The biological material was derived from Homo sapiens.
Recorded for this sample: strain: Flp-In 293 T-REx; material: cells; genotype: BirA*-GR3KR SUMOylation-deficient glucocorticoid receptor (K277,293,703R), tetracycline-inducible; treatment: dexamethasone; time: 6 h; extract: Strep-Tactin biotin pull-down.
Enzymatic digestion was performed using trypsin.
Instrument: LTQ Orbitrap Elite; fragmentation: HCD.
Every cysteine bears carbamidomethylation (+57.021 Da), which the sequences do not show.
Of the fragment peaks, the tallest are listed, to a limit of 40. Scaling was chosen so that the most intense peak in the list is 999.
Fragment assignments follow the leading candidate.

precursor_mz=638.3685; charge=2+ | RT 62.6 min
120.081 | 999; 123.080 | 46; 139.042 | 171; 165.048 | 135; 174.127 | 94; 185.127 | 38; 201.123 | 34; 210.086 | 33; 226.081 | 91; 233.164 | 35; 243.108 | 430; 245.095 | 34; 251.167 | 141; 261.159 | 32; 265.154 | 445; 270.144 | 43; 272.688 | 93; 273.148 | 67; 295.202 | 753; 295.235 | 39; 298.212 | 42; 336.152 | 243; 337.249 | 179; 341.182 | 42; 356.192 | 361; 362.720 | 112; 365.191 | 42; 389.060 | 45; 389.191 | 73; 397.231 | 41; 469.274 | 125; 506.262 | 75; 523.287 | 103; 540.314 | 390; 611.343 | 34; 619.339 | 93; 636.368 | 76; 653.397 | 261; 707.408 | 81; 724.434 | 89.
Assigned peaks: 265.154 (y(2) +FV) | 243.108 (b(2) +NQ) | 356.192 (b(3) +L) | 469.274 (b(4) +L) | 540.314 (b(5) +A) | 653.397 (b(6) +I) | 724.434 (b(7) +A) | 226.081 (b(2)-NH3) | 523.287 (b(5)-NH3) | 636.368 (b(6)-NH3) | 707.408 (b(7)-NH3) | 185.127 (LA internal) | 201.123 (SL internal) | 233.164 (LF-CO internal) | 261.159 (LF internal) | 298.212 (LLA internal) | 120.081 (Imm-F)
Best match: NQLLAIASSLFV [99%]
Mods: none | Chemical formula: C59H98N14O17 | Monoisotopic mass: 1274.7234 Da | Precursor error: -0.8 ppm | Explained intensity: 58% | Protein's organism: Homo sapiens | Precursor neutral mass: 1274.722 Da | Residues the ladder does not order: N1-Q2, S8-L10, F11-V12